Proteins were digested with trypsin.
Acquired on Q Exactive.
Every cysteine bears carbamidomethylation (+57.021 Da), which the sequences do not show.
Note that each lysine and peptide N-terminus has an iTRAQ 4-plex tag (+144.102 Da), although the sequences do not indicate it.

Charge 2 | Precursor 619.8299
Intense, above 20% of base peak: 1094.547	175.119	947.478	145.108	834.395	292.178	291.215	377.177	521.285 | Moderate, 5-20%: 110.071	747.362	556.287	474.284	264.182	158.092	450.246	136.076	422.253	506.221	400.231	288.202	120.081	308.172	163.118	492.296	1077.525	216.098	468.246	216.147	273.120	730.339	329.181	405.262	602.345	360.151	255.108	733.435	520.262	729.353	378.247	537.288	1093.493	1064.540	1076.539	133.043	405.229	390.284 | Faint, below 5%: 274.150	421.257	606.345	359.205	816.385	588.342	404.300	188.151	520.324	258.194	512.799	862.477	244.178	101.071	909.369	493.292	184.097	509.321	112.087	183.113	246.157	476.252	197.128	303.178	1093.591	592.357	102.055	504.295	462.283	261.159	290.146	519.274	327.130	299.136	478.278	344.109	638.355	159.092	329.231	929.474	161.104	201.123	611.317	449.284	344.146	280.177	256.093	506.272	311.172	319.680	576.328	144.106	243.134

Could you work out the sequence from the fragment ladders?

A neutral mass of 1237.645 Da follows from the precursor at m/z 619.8299 with charge 2+.

y ladder, read from the C-terminal end, beginning with water plus a proton (19.018):
y1 175.119: +156.101 = R
y2 290.146: +115.027 = D
y3 377.177: +87.031 = S
y4 506.221: +129.044 = E
y6 747.362: +241.141 = a gap that could be L/I + Q
y7 834.395: +87.033 = S
y8 947.478: +113.083 = L/I
Delta (MH+ - last y): 291.17 = F with the terminal +144.10

b series, N-terminal residue first, counted from a proton (1.007):
b1 292.178: +291.171 = F with the terminal +144.10
b2 405.262: +113.084 = L/I
b3 492.296: +87.034 = S
b5 733.435: +241.139 = a gap that could be L/I + Q
b6 862.477: +129.042 = E
b8 1064.540: +202.063 = a gap that could be A + M, or D + S
Gap from the last b ion to MH+ - H2O: 156.10 = R

What the steps support is FLS<gap 241.139>ESDR; they leave the rest open. Each L may be isoleucine.

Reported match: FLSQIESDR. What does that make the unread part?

- QI: calculated 241.143, observed 241.139
Whole peptide: calculated 1237.642 Da, measured 1237.645.

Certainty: 99%
Annotation: 175.119 y_1+ | 290.146 y_2+ | 377.177 y_3+ | 506.221 y_4+ | 747.362 y_6+ | 834.395 y_7+ | 947.478 y_8+ | 292.178 b_1+ | 405.262 b_2+ | 492.296 b_3+ | 733.435 b_5+ | 862.477 b_6+ | 1064.540 b_8+ | 158.092 y_1-NH3+ | 273.120 y_2-NH3+ | 360.151 y_3-NH3+ | 729.353 y_6-H2O+ | 730.339 y_6-NH3+ | 816.385 y_7-H2O+ | 929.474 y_8-H2O+ | 474.284 b_3-H2O+ | 602.345 b_4-H2O+ | 264.182 a_1+ | 611.317 precursor-NH3++ | 183.113 int. LS-H2O | 201.123 int. LS | 216.098 int. SQ | 243.134 int. IE | 311.172 int. LSQ-H2O | 329.181 int. LSQ | 101.071 immonium Q | 102.055 immonium E | 112.087 immonium R-NH3 | 120.081 immonium F | 145.108 whole tag